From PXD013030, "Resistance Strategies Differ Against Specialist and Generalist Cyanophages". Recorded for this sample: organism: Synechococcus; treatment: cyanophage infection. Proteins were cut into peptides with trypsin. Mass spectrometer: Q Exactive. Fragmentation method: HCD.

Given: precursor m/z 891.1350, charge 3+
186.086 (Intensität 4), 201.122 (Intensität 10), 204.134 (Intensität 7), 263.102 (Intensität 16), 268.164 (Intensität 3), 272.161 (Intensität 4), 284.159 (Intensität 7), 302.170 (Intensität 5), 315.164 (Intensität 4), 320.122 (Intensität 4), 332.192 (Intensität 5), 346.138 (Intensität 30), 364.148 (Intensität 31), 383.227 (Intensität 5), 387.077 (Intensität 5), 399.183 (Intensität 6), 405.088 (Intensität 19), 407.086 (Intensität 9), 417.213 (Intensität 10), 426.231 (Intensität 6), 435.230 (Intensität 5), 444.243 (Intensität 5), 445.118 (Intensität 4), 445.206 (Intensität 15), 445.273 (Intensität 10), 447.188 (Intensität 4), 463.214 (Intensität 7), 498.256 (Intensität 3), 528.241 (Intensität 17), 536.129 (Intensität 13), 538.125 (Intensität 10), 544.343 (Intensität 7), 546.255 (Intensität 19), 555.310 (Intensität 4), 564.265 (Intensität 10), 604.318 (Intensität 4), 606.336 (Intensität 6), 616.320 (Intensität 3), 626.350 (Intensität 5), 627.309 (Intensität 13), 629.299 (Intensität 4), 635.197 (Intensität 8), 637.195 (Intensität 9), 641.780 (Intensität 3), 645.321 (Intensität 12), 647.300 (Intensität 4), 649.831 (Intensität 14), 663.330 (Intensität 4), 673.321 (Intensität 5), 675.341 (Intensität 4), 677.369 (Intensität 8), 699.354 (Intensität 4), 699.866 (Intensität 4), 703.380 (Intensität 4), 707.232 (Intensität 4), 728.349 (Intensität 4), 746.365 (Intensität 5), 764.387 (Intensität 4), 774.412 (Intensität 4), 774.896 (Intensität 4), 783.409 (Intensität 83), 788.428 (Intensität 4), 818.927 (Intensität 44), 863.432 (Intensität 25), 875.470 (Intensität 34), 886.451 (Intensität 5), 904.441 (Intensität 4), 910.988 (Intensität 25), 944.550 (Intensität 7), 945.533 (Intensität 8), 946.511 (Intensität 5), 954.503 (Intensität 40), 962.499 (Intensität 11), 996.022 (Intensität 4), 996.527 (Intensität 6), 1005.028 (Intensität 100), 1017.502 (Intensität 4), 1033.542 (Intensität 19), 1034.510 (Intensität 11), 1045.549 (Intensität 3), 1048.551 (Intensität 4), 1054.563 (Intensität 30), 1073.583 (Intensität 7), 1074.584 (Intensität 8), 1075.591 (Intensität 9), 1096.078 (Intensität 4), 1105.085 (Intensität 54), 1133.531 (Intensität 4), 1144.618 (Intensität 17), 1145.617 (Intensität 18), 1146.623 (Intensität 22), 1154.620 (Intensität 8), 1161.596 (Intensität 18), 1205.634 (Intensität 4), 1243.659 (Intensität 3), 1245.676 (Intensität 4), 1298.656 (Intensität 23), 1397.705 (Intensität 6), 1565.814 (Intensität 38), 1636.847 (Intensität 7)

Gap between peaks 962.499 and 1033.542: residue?
A gap of 71.043 fits alanine (A), residue mass 71.037.

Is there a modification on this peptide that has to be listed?
No, there is none to report.

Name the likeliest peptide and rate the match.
{"FDTVTVTSALAPAVHQAVGEAGFNLR": "high, 99%"}

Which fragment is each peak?
TV internal 201.122; b2 263.102; PAV internal 268.164; SAL internal 272.161; TVT-H2O internal 284.159; TVT internal 302.170; b3-H2O 346.138; b3 364.148; b4-H2O 445.206; b4 463.214; b5-H2O 546.255; b5 564.265; PAVHQA internal 604.318; y5 606.336; b6-H2O 645.321; y12++ 649.831; b6 663.330; y6 677.369; b7-H2O 746.365; b7 764.387; y15-H2O++ 774.412; y15-NH3++ 774.896; y15++ 783.409; y16++ 818.927; y8 863.432; y17++ 875.470; b9-H2O 904.441; y18++ 910.988; y19++ 954.503; y9 962.499; y20-H2O++ 996.022; y20-H2O++ 13C 996.527; y20++ 1005.028; y10 1033.542; y21-H2O++ 1045.549; y21++ 1054.563; y22-H2O++ 1096.078; y22++ 1105.085; y23-H2O++ 1145.617; y23++ 1154.620; y11 1161.596; y12 1298.656; y15 1565.814; y16 1636.847

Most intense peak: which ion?
Peak at m/z 1005.028, assigned y20++: the last 20 residues (TSALAPAVHQAVGEAGFNLR), charge 2+.

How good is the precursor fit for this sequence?
The calculated m/z comes out at 891.1328, for an error of +2.5 ppm.